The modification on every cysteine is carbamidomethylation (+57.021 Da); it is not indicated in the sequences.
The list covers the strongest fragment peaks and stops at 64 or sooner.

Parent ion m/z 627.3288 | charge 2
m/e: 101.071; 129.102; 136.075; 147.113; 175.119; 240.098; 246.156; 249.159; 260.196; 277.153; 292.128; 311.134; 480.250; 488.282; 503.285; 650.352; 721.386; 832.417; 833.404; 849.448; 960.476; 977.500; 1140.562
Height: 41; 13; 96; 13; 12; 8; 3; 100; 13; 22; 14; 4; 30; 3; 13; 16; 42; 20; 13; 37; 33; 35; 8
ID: IYQQAFNELK
Reliability: 99%
PTMs: none
Elemental formula: C58H88N14O17
Theoretical neutral mass: 1252.6452 Da
Precursor error: -1.7 ppm
Bonds covered: 8 of 9
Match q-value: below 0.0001
From protein: Methyl-accepting chemotaxis protein McpQ (mcpQ, Q88D09)
Position in protein: 118-127
Observed mass: 1252.643 Da
Residues whose order the peaks leave open: N7-E8
Annotation: 249.159 a2; 136.075 imm(Y); 721.386 y6; 101.071 imm(Q); 849.448 y7; 977.500 y8; 960.476 y8-17; 480.250 y8-18(2+); 277.153 b2; 832.417 y7-17; 650.352 y5; 292.128 int(YQ); 503.285 y4; 147.113 y1; 129.102 y1-18; 260.196 y2; 1140.562 y9

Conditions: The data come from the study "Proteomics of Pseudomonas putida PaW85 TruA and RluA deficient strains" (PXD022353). The sample comes from Pseudomonas putida KT2440. The sample: strain: PaW85 (KT2440 isogenic); material: whole cells; genotype: rluA deletion; medium: M9 glucose + casamino acids; time: mid-log phase. The digestion used trypsin. Instrument = LTQ Orbitrap XL.